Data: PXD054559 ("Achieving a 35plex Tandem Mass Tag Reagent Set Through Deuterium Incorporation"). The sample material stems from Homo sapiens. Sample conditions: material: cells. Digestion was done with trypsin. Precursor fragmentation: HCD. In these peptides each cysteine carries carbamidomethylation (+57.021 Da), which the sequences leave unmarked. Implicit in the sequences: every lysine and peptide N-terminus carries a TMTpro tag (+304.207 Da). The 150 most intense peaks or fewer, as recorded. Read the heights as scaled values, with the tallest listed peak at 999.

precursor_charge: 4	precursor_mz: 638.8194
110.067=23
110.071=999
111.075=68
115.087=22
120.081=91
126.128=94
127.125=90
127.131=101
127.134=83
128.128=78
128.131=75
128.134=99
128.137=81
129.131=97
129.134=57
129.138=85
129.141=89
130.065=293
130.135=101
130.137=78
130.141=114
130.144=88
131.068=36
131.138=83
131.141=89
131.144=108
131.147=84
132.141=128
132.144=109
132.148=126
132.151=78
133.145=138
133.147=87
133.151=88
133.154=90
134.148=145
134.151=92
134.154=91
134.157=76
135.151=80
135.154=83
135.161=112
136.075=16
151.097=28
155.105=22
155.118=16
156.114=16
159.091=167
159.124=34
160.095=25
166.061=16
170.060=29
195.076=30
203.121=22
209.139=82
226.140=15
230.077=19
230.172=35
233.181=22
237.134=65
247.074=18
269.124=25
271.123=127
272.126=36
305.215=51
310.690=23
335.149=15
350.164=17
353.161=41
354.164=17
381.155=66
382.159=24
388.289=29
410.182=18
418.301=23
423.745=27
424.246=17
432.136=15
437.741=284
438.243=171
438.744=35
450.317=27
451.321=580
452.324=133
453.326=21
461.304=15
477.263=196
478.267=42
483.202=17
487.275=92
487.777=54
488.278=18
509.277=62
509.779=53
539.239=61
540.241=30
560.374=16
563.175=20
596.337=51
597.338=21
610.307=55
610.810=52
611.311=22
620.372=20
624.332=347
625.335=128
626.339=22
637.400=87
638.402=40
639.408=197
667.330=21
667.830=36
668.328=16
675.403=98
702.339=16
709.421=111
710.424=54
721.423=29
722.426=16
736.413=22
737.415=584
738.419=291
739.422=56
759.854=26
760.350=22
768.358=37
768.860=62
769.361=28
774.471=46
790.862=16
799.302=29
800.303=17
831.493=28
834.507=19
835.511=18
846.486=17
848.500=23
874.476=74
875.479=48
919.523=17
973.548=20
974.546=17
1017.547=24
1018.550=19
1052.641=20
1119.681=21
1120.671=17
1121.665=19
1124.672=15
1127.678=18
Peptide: GDFIHVMDNSDPN(-nh3)WWK
Estimated probability: 65%
Other candidates: another sequence or form [35%]
Precursor neutral mass: 2551.248 Da
Annotation: 451.321: y1+, 1017.547: y5+, 509.277: y5++, 477.263: b2+, 624.332: b3+, 737.415: b4+, 874.476: b5+, 437.741: b5++, 973.548: b6+, 487.275: b6++, 610.307: b8++, 667.330: b9++, 768.358: b11++, 620.372: y2-NH3+, 310.690: y2-NH3++, 702.339: b10-NH3++, 759.854: b11-NH3++, 596.337: a3+, 709.421: a4+, 195.076: internal PN(-nh3), 209.139: internal HV-CO, 230.077: internal DN, 237.134: internal HV, 247.074: internal MD, 381.155: internal PN(-nh3)W, 432.136: internal DNSD, 483.202: internal HVMD, 110.071: imm H, 120.081: imm F, 159.091: imm W, 305.215: whole tag, 126.128: reporter ion, 127.125: reporter ion, 127.131: reporter ion, 127.134: reporter ion, 128.128: reporter ion, 128.131: reporter ion, 128.134: reporter ion, 128.137: reporter ion, 129.131: reporter ion, 129.134: reporter ion, 129.138: reporter ion, 129.141: reporter ion, 130.135: reporter ion, 130.137: reporter ion, 130.141: reporter ion, 130.144: reporter ion, 131.138: reporter ion, 131.141: reporter ion, 131.144: reporter ion, 131.147: reporter ion, 132.141: reporter ion, 132.144: reporter ion, 132.148: reporter ion, 132.151: reporter ion, 133.145: reporter ion, 133.147: reporter ion, 133.151: reporter ion, 133.154: reporter ion, 134.148: reporter ion, 134.151: reporter ion, 134.154: reporter ion, 134.157: reporter ion, 135.151: reporter ion, 135.154: reporter ion, 135.161: reporter ion, 111.075: imm H isotope, 160.095: imm W isotope, 382.159: internal PN(-nh3)W isotope, 438.243: b5++ isotope, 438.744: b5++ 2nd isotope, 452.324: y1+ isotope, 453.326: y1+ 2nd isotope, 478.267: b2+ isotope, 487.777: b6++ isotope, 488.278: b6++ 2nd isotope, 509.779: y5++ isotope, 597.338: a3+ isotope, 610.810: b8++ isotope, 611.311: b8++ 2nd isotope, 625.335: b3+ isotope, 626.339: b3+ 2nd isotope, 710.424: a4+ isotope, 738.419: b4+ isotope, 739.422: b4+ 2nd isotope, 760.350: b11-NH3++ isotope, 768.860: b11++ isotope, 769.361: b11++ 2nd isotope, 875.479: b5+ isotope, 974.546: b6+ isotope, 1018.550: y5+ isotope